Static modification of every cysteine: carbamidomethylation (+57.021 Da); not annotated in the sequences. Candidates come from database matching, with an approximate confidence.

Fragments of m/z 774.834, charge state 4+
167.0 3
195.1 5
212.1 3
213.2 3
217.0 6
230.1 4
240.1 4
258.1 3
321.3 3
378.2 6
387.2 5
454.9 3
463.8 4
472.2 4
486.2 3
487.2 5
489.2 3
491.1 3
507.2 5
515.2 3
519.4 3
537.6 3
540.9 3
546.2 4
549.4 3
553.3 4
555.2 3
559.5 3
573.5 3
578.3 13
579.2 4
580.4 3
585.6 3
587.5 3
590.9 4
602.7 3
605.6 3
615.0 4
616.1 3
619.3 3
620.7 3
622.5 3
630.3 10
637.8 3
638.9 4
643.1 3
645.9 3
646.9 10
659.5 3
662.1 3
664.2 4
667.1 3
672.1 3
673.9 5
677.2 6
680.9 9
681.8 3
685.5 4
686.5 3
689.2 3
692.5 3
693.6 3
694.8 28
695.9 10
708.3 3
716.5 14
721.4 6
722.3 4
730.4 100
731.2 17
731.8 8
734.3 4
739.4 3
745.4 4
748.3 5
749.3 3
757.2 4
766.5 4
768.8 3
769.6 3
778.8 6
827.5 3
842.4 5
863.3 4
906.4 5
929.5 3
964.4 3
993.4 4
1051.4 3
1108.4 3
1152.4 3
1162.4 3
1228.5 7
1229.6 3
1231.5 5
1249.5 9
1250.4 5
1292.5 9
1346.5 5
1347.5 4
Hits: {"S[+79.9663]SS[+79.9663]PSRNPTNAEAPPPPPTSTDAVAEGSSK": "30%", "SS[+79.9663]S[+79.9663]PSRNPTNAEAPPPPPTSTDAVAEGSSK": "20%", "SSS[+79.9663]PS[+79.9663]RNPTNAEAPPPPPTSTDAVAEGSSK": "20%", "S[+79.9663]S[+79.9663]SPSRNPTNAEAPPPPPTSTDAVAEGSSK": "10%", "other": "20%"}
Precursor neutral mass: 3095.307 Da
Annotated peaks (best match):
m/z 378.2: y4
m/z 507.2: y5 +E
m/z 578.3: y6 +A
m/z 677.2: y7 +V
m/z 748.3: y8 +A
m/z 863.3: y9 +D
m/z 964.4: y10 +T
m/z 1051.4: y11 +S
m/z 1152.4: y12 +T
m/z 1249.5: y13 +P
m/z 1346.5: y14 +P
m/z 630.3: b11++
m/z 694.8: b12++ +E
m/z 730.4: b13++ +A
m/z 664.2: b6-H3PO4
m/z 579.2: y6 iso1
m/z 749.3: y8 iso1
m/z 1250.4: y13 iso1
m/z 1347.5: y14 iso1

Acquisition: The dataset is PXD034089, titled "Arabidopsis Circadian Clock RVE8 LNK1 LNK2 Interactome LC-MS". Sample from Arabidopsis thaliana. Which instrument? Orbitrap Fusion Lumos. The fragment scans are low resolution (about ±0.5 m/z).